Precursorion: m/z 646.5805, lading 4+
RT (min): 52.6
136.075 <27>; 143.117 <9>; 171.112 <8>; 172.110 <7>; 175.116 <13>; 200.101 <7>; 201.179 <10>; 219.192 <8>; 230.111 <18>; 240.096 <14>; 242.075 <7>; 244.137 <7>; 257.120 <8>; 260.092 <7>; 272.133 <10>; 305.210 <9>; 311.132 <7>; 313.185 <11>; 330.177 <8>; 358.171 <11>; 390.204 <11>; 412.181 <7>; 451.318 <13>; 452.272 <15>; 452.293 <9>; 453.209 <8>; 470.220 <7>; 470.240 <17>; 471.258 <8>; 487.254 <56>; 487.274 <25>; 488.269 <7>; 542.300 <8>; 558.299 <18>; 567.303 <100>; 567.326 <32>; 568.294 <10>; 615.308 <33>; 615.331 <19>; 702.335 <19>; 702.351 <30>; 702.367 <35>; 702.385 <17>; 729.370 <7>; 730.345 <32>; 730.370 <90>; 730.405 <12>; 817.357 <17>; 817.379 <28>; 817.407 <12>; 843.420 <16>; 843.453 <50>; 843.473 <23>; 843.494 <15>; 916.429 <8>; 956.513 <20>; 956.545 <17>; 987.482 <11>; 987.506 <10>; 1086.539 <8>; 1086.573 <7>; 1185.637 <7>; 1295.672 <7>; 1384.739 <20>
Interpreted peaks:
175.116  y1
390.204  y3
487.254  y4
244.137  y4^2+
558.299  y5
615.331  y6
702.351  y7
817.379  y8
916.429  y9
987.482  y10
1086.539  y11
452.272  b1
567.303  b2
730.370  b3
843.453  b4
956.545  b5
1185.637  b7
1384.739  b9
272.133  y2-17
470.240  y4-17
1295.672  b8-18
702.385  a3
143.117  internal-VA-28
171.112  internal-VA
172.110  internal-QA-28
200.101  internal-QA
230.111  internal-TQ
257.120  internal-QQ
313.185  internal-QAL
358.171  internal-TQQ
471.258  internal-LTQQ
136.075  immonium Y
305.210  whole tag
Top candidate: (itraq8)-FDYILTQQALVAVDSGAPTNR 99%
Mods: an iTRAQ 8-plex tag on the N-terminus
Chemical formula: C108[13C]7H183N30[15N]O36
Monoisotopic mass: 2582.3647 Da
Bonds covered: 17 of 20
Neutral mass: 2582.293 Da
Residues whose order the peaks leave open: T6-Q7, Q8-A9, T19-N20

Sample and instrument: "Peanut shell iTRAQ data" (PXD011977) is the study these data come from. Species sampled: Arachis hypogaea. Conditions of this sample: run type: fraction series; material: shell; extract: high-pH reversed-phase peptide fraction; itraq channels: mixed treatment conditions. Digestion protease: trypsin. MS used: TripleTOF 5600.